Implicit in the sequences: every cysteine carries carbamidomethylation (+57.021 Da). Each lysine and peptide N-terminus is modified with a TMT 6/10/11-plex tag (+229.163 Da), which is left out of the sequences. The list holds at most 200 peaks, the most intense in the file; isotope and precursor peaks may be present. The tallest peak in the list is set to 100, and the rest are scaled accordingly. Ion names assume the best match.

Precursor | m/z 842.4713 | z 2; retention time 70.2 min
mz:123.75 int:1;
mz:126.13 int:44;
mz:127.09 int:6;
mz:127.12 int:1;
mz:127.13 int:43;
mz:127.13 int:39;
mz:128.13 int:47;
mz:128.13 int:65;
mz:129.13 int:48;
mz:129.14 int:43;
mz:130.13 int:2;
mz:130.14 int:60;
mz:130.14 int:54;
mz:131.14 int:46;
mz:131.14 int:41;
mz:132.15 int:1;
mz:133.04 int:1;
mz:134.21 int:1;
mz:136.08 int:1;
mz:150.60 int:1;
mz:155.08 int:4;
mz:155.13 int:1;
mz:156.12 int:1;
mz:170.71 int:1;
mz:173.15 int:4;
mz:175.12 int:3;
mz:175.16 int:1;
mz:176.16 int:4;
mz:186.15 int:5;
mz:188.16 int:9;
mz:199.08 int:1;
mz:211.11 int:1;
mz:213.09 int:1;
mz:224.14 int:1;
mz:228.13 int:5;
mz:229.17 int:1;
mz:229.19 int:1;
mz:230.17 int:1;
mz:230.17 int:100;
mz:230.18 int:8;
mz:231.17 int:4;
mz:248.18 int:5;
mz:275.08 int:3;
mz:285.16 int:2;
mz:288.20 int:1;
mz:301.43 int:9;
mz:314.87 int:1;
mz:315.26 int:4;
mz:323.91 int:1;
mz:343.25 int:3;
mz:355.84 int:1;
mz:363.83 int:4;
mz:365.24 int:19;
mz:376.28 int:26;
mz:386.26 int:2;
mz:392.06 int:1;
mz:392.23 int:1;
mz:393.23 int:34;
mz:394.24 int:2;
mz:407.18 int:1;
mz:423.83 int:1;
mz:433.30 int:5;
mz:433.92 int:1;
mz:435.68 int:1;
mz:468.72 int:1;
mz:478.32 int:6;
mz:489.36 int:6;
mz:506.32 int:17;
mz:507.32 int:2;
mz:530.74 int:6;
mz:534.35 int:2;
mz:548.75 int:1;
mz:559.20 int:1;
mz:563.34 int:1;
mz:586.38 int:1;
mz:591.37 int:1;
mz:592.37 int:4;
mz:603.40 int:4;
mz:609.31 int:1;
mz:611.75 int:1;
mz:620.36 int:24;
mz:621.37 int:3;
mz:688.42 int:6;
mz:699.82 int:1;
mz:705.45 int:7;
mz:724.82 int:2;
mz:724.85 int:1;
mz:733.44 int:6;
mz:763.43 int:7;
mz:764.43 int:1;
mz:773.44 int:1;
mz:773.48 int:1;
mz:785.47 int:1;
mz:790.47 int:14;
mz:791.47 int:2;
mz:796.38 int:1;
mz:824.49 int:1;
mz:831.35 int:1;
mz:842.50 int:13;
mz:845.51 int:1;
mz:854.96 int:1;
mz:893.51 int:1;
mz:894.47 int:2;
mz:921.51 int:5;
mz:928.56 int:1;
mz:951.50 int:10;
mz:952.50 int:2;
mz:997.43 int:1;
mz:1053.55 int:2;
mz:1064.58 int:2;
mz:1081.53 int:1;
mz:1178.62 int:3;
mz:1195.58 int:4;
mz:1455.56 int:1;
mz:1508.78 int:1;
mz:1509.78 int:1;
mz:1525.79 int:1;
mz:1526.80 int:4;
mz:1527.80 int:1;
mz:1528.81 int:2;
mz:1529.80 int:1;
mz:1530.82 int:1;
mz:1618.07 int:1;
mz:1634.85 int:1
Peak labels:
* 376.28 = y1 +K
* 489.36 = y2 +L
* 603.40 = y3 +N
* 763.43 = y4 +C
* 894.47 = y5 +M
* 951.50 = y6 +G
* 1064.58 = y7 +L
* 1178.62 = y8 +N
* 393.23 = b1 +Y
* 506.32 = b2 +L
* 620.36 = b3 +N
* 733.44 = b4 +L
* 790.47 = b5 +G
* 921.51 = b6 +M
* 1081.53 = b7 +C
* 1195.58 = b8 +N
* 586.38 = y3-NH3
* 773.44 = b5-NH3
* 365.24 = a1
* 478.32 = a2
* 592.37 = a3
* 705.45 = a4
* 893.51 = a6
* 1053.55 = a7
* 228.13 = internal LN
* 275.08 = internal CN
* 285.16 = internal NLG
* 133.04 = immonium C(cam)
* 136.08 = immonium Y
* 230.17 = whole tag
* 126.13 = reporter
* 127.12 = reporter
* 127.13 = reporter
* 127.13 = reporter
* 128.13 = reporter
* 128.13 = reporter
* 129.13 = reporter
* 129.14 = reporter
* 130.13 = reporter
* 130.14 = reporter
* 130.14 = reporter
* 131.14 = reporter
* 131.14 = reporter
* 132.15 = reporter M+1
* 231.17 = whole tag M+1
* 394.24 = b1 M+1
* 507.32 = b2 M+1
* 621.37 = b3 M+1
* 764.43 = y4 M+1
* 791.47 = b5 M+1
* 952.50 = y6 M+1
Rank 1: YLNLGMCNLK - 80% / YLNLGMCNIK - 15%
The sequence fits with Ile and with Leu.
Precursor neutral mass: 1682.928 Da

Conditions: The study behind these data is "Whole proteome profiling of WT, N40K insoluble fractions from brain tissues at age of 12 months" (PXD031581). The sample is from Mus musculus. Digestion: trypsin. These are HCD spectra acquired on Q Exactive HF.